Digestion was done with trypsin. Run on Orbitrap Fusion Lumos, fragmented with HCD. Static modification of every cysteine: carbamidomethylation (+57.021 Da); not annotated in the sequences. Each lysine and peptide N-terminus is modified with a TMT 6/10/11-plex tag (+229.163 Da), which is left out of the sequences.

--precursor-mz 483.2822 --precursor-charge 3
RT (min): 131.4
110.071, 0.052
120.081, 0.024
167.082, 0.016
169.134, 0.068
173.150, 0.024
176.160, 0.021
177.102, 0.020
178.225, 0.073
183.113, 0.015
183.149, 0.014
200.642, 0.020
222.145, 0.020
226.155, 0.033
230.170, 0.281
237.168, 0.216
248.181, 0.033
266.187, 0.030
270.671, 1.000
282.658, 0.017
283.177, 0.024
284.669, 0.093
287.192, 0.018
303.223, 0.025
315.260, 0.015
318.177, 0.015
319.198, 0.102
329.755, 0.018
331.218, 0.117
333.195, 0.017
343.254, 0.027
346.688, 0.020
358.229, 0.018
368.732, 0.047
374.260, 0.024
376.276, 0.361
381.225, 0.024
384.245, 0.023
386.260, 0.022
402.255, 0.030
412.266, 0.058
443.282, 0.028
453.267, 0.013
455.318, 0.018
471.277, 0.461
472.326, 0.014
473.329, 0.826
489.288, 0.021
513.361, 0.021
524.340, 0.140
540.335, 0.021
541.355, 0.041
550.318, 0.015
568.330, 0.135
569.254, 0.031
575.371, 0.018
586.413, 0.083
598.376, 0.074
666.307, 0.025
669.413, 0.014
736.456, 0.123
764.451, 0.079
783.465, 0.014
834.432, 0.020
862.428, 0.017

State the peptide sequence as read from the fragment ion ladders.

In neutral form, the 3+ precursor at m/z 483.2822 has a mass of 1446.825 Da.

y ions: C-terminus first, starting mass water plus a proton (19.018):
y1 376.276: +357.258 = K(+229.16)
y2 473.329: +97.053 = P
y3 586.413: +113.084 = L/I
End of the y ladder to MH+: 861.42 = a gap (residues unknown)

The b ladder begins at 1.007 (a proton) and is read from the N-terminus:
b1 331.218: +330.211 = T with the terminal +229.16
b2 402.255: +71.037 = A
b3 569.254: +166.999 = S(+79.97)
b4 666.307: +97.053 = P
b6 862.428: +196.121 = tentatively P + V, order unknown
The gap from the last b ion to the whole peptide (MH+, less water) is 567.39, which corresponds to a gap (residues unknown)

Reading, N- to C-terminus: TAS[+79.9663]P[196.121 Da]LPK (unresolved stretches are given as masses). L is written for L/I.

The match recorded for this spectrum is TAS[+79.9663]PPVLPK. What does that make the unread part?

The gap of 196.121 is PV, calculated 196.121.
Whole peptide: calculated 1446.825 Da, measured 1446.825.

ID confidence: high, 99%
Interpreted peaks: cleaved tag = 230.170, y2^2 = 237.168, a1 = 303.223, b1 = 331.218, a2 = 374.260, y1 = 376.276, b2-H2O = 384.245, b2 = 402.255, y2-H2O = 455.318, b3-H3PO4 = 471.277, y2 = 473.329, b4-H3PO4 = 568.330, b3 = 569.254, y3 = 586.413, b4 = 666.307, b6-H3PO4 = 764.451, a6 = 834.432, b6 = 862.428